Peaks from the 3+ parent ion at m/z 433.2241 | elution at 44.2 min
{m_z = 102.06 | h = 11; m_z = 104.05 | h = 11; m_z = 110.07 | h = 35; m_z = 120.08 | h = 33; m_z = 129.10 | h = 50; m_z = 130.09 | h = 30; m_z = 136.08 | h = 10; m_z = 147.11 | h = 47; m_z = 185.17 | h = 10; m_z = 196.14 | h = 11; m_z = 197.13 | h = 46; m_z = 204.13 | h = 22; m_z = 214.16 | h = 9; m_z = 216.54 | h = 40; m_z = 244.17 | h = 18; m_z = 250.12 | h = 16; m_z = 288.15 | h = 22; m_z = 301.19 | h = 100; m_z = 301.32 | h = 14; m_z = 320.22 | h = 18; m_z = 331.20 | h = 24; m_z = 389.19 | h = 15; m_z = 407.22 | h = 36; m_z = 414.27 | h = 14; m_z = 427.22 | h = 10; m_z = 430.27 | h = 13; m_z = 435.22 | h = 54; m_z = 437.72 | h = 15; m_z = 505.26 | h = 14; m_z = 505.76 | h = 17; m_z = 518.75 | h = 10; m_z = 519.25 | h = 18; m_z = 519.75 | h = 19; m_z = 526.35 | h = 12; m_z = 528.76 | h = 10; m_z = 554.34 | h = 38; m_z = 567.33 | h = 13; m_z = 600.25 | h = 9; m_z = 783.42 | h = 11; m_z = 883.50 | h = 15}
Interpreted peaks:
147.11  y(1) +K
244.17  y(2) +P
331.20  y(3) +S
430.27  y(4) +V
567.33  y(5) +H
783.42  y(7) +CL
528.76  y(10)^2 +GSE
129.10  y(1)-H2O
130.09  y(1)-NH3
519.75  y(10)-H2O^2
600.25  b(6)-H2O
518.75  b(10)-H2O^2
214.16  a(2)
427.22  precursor-H2O^3
102.06  Imm-E
110.07  Imm-H
Likeliest peptide: QLGSECLHVSPK
Match probability: 99%
Next best: none in contention
Modified residues: none
Molecular formula: C55H92N16O18S
Calculated monoisotopic mass: 1296.6496 Da
Precursor error: +0.7 ppm
Protein: Acyl-coenzyme A thioesterase 1 (Acot1, O55137)
Taxon: Mus musculus
Measured neutral mass: 1296.650 Da
Probably mixed in: LVRGQLTDIPGK (3+, m/z 432.93): y(2) 204.13, y(3) 301.19, y(4) 414.27, b(5) 554.34, b(8) 883.50

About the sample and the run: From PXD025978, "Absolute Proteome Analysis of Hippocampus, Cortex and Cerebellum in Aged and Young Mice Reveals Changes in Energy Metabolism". The sample was taken from Mus musculus. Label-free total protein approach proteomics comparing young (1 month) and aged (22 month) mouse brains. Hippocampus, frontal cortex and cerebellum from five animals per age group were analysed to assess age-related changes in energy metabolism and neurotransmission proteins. Sample details: strain: C57BL/10J; extract: SDS lysate, MED FASP LysC and trypsin digest. Digestion was done with trypsin. Measured on Q Exactive HF (HCD).